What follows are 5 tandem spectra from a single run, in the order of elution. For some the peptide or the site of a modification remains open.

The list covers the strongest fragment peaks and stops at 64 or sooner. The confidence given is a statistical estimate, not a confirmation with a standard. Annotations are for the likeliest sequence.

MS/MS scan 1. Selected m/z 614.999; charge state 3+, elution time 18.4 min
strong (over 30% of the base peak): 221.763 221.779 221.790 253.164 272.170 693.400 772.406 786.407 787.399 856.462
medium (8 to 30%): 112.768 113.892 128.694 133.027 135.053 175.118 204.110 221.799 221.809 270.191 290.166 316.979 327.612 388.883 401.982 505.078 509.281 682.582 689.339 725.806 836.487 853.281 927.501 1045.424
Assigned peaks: y(1) +R (175.118), y(2) +P (272.170), y(6) (787.399), y(12)^2 (689.339), b(2) +LR (270.191), b(8) (836.487), b(14)^2 (786.407), b(2)-NH3 (253.164)
Possible sequences:
1) LRPVAAEVYGTERQ[Deamidated]PR: 75%
2) none of these: 25%
Observed mass: 1841.975 Da

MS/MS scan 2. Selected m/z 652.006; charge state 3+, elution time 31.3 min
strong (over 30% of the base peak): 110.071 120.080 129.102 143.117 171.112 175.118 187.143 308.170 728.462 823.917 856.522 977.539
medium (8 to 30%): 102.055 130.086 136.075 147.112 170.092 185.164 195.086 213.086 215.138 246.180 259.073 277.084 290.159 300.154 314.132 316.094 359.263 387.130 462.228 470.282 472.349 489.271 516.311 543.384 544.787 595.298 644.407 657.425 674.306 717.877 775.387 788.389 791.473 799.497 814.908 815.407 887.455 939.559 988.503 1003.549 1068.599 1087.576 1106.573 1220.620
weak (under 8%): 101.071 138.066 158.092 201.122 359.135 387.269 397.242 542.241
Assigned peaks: y(1) +R (175.118), y(3) +LV (387.269), y(4) +E (516.311), y(5) +K (644.407), y(6) +F (791.473), y(8) +GE (977.539), y(8)^2 (489.271), y(9) +Q[Deamidated] (1106.573), y(10) +N (1220.620), y(12)^2 +TL (717.877), y(13)^2 +D (775.387), y(14)^2 +P (823.917), y(15)^3 +H (595.298), b(2) +LG (171.112), b(3) +H (308.170), y(1)-NH3 (158.092), y(9)-H2O^2 (544.787), y(14)-H2O^2 (814.908), y(14)-NH3^2 (815.407), b(3)-H2O (290.159), a(2) (143.117), internal-TL-CO (187.143), internal-GH (195.086), internal-PD (213.086), internal-TL (215.138), internal-PDT (314.132), internal-GEFK (462.228), immonium E (102.055), immonium H (110.071), immonium F (120.080)
Possible sequences:
1) LGHPDTLNQ[Deamidated]GEFKELVR: 90%
2) LGHPDTLN[Deamidated]QGEFKELVR: 5%
Formula: C86H136N24O28; Observed mass: 1952.996 Da

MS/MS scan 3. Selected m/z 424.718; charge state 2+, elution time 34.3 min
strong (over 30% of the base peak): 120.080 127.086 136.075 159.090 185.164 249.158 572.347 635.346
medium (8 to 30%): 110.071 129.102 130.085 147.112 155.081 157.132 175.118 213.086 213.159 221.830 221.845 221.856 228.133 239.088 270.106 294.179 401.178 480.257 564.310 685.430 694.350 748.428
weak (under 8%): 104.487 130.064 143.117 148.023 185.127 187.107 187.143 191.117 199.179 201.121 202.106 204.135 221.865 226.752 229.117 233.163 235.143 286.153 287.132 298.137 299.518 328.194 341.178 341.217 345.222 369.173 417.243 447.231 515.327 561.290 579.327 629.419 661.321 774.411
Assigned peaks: y(1) +K (147.112), y(2) +F (294.179), y(3) +W (480.257), y(4) +V (579.327), y(5) +D (694.350), b(2) +[Delta:H(2)C(2)]-GA (155.081), b(3) +D (270.106), b(4) +V (369.173), y(1)-H2O (129.102), y(1)-NH3 (130.085), a(2) (127.086), a(4) (341.178), internal-DVW (401.178), immonium F (120.080), immonium W (159.090)
Possible sequences:
1) [Delta:H(2)C(2)]-GADVWFK: 80%
2) none of these: 20%
Observed mass: 847.421 Da

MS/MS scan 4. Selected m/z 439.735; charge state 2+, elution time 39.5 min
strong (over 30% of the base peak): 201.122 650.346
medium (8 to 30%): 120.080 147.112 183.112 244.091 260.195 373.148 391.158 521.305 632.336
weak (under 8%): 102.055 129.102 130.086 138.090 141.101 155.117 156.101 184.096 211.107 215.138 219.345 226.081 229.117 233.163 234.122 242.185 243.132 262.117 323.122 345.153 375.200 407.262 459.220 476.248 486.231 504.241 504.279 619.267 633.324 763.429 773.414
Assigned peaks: y(1) +K (147.112), y(2) +L (260.195), y(3) +F (407.262), y(4) +N (521.305), y(5) +Q[Deamidated] (650.346), y(6) +L (763.429), b(2) +DL (229.117), b(5) +Q[Deamidated]NF (619.267), y(1)-H2O (129.102), y(1)-NH3 (130.086), y(2)-H2O (242.185), y(4)-NH3 (504.279), y(5)-NH3 (633.324), b(2)-H2O (211.107), a(2) (201.122), internal-LQ[Deamidated]-CO (215.138), internal-NF-CO (234.122), internal-LQ[Deamidated] (243.132), internal-Q[Deamidated]N (244.091), internal-NF (262.117), internal-NFL (375.200), internal-Q[Deamidated]NF (391.158), internal-LQ[Deamidated]NF (504.241), immonium F (120.080)
Possible sequences:
1) DLQ[Deamidated]NFLK: 98%
Formula: C40H63N9O13; Observed mass: 877.455 Da

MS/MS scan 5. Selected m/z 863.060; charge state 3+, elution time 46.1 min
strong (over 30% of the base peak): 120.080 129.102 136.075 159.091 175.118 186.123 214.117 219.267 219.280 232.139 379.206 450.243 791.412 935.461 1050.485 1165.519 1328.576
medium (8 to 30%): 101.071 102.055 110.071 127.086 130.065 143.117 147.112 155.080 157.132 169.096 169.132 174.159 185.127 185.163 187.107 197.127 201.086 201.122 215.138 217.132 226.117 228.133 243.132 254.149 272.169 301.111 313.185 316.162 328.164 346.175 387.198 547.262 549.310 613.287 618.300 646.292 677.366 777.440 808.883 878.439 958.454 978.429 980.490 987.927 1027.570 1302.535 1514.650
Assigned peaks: y(1) +R (175.118), y(2) +G (232.139), y(3) +F (379.206), y(4) +A (450.243), y(5) +V (549.310), y(6) +Q (677.366), y(7) +N (791.412), y(8) +S (878.439), y(9) +G (935.461), y(10) +N[Deamidated] (1050.485), y(11) +D (1165.519), y(12) +Y (1328.576), y(13) +W (1514.650), b(2) +NV (214.117), b(3) +V (313.185), b(6) +DGQ (613.287), b(9) +PFT (958.454), y(17)-H2O^2 (978.429), a(2) (186.123), internal-QP (226.117), internal-QV (228.133), internal-DGQ (301.111), internal-PFT-H2O (328.164), internal-PFT (346.175), internal-PFTNW (646.292), immonium Q (101.071), immonium F (120.080), immonium Y (136.075), immonium W (159.091)
Possible sequences:
1) NVVDGQPFTNWYDN[Deamidated]GSNQVAFGR at M+1: 55%
2) NVVDGQPFTN[Deamidated]WYDN[Deamidated]GSNQVAFGR: 35%
Observed mass: 2586.158 Da (M+1 peak)

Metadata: The specimen is from Homo sapiens. Proteins were digested with trypsin.